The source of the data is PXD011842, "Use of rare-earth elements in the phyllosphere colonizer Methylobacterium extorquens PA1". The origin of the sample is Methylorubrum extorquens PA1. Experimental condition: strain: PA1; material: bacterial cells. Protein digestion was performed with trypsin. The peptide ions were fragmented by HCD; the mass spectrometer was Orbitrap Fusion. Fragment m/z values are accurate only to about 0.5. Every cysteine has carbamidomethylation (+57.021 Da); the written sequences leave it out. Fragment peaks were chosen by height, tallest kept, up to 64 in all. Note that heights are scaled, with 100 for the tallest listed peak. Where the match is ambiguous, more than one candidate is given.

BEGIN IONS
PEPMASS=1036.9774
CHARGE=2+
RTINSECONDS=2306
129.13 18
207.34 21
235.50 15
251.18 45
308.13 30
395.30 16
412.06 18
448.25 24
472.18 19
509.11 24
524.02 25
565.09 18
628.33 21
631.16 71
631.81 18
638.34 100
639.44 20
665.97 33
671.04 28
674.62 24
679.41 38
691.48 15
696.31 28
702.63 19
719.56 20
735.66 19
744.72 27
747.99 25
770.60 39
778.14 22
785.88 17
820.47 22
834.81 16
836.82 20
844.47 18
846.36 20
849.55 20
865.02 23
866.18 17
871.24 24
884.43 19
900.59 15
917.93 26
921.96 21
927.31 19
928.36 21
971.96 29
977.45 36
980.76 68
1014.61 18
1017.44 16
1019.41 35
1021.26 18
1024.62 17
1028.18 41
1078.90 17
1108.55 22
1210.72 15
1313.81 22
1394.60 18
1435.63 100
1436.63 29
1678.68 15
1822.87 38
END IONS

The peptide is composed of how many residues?
20 residues in total.

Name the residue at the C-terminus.
R = arginine.

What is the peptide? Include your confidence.
IHGSNEPETMGAAVSSGCIR [0.99]

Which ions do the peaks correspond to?
  638.34 b6
  1435.63 y14
  980.76 y19^2+
  251.18 b2
  1028.18 precursor-H2O^2+
  679.41 y6
  1822.87 y18
  977.45 y10
  308.13 b3
  1436.63 y14 iso1
  509.11 b5
  448.25 y3
  1108.55 y11
  849.55 y8
  846.36 b8-H2O
  639.44 b6 iso1
  1394.60 b14
  395.30 b4
  1678.68 y16